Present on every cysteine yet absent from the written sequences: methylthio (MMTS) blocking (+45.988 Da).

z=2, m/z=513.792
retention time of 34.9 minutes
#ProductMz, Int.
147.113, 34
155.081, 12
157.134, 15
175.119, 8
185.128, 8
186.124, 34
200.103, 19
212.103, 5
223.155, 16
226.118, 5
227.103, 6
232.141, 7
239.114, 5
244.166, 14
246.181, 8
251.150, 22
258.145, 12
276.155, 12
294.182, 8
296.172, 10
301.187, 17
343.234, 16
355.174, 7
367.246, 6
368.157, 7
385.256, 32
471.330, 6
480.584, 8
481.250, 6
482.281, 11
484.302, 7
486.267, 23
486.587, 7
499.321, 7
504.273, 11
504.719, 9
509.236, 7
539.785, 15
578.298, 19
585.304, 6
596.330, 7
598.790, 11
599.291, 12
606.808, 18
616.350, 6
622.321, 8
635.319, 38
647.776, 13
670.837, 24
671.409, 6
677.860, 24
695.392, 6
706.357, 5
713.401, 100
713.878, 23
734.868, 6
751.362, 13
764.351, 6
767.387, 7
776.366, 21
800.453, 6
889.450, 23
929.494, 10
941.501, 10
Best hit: GAGKPPMGALK (90%)
Calculated monoisotopic mass: 1025.5692 Da
Backbone bonds with an ion: 4 of 10
Source protein: Bromodomain PHD finger transcription factor (Bptf, A2A654)
Measured neutral mass: 1025.569 Da
Order taken from the database: G1-K4, P6-A9
Peak identities:
- y7, 713.401
- y1, 147.113
- b4-18, 296.172
- b9, 767.387
- y6, 616.350
Another precursor seems to contribute: HLEELEEK (2+, m/z 513.76): b2 251.150, y2 276.155, b4 509.236, b5 622.321, b6 751.362, y6 776.366, y7 889.450

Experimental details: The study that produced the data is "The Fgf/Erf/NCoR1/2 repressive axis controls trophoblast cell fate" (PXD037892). The analysed material came from Mus musculus. Conditions of this sample: strain: TSGFP trophoblast stem cell line; material: trophoblast stem cells; genotype: Tbl1x-3xFlag overexpression; treatment: PD0325901; dose: 3 µM; extract: anti-FLAG co-immunoprecipitation of nuclear extract, on-bead digest; method: Orbitrap Fusion Lumos. Digestion enzyme: trypsin. Fragmentation technique: HCD.